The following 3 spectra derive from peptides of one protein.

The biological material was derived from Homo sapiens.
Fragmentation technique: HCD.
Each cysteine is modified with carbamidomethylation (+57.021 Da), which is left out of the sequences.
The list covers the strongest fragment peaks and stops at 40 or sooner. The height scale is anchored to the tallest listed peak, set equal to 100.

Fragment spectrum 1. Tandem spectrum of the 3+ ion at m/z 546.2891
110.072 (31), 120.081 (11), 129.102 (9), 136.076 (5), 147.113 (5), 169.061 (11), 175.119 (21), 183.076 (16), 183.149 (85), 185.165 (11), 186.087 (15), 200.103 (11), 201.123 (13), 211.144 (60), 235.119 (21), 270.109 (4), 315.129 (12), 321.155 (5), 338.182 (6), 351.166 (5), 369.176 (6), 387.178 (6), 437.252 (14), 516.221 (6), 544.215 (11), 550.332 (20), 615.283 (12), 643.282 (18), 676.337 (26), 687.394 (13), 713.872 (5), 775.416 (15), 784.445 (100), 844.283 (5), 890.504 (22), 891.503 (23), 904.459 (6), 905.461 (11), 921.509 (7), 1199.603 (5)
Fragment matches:
* 110.072 = imm(H)
* 136.076 = imm(Y)
* 175.119 = y1
* 183.149 = a2
* 211.144 = b2
* 235.119 = internal-HP
* 321.155 = y2-NH3
* 338.182 = y2
* 437.252 = y3
* 550.332 = y4
* 687.394 = y5
* 713.872 = y12++
* 784.445 = y6
* 921.509 = y7
Call: PLVEGGYHPHIVYR, near certain, 99%

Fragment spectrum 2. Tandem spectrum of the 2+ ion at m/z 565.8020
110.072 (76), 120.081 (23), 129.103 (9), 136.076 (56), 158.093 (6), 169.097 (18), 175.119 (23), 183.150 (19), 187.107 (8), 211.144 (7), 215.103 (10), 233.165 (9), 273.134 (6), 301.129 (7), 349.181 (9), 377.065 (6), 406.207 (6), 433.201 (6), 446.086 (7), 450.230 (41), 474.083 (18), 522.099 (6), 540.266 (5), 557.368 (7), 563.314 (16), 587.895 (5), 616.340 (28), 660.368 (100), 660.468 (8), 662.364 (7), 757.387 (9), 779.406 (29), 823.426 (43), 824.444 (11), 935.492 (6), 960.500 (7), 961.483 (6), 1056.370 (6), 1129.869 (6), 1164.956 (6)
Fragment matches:
* 110.072 = imm(H)
* 136.076 = imm(Y)
* 158.093 = y1-NH3
* 175.119 = y1
* 183.150 = internal-PI-CO
* 211.144 = internal-PI
* 273.134 = internal-HY-CO
* 301.129 = internal-HY
* 349.181 = y3
* 433.201 = y4-NH3
* 450.230 = y4
* 563.314 = y5
* 660.368 = y6
* 823.426 = y7
* 960.500 = y8
Call: GLHYPITSSR, near certain, 99%

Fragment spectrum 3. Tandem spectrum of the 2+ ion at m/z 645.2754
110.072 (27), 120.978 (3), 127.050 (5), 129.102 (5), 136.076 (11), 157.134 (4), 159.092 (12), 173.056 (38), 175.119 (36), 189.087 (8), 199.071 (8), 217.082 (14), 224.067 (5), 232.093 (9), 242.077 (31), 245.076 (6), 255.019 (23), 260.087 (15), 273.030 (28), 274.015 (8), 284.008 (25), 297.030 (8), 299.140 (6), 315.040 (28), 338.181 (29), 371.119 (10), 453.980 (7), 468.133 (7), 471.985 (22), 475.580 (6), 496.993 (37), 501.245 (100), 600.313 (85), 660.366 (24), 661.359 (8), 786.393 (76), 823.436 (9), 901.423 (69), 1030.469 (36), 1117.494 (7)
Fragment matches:
* 136.076 = imm(Y)
* 159.092 = imm(W)
* 173.056 = b2
* 175.119 = y1
* 189.087 = internal-SE-CO
* 199.071 = internal-SE-H2O
* 217.082 = internal-SE
* 232.093 = a3
* 242.077 = b3-H2O
* 245.076 = internal-ED
* 260.087 = b3
* 338.181 = y2
* 371.119 = b4-H2O
* 501.245 = y3
* 600.313 = y4
* 786.393 = y5
* 901.423 = y6
* 1030.469 = y7
* 1117.494 = y8
Call: DGSEDWVYYR, near certain, 99%

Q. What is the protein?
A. A disintegrin and metalloproteinase with thrombospondin motifs 12 (ADAMTS12, P58397).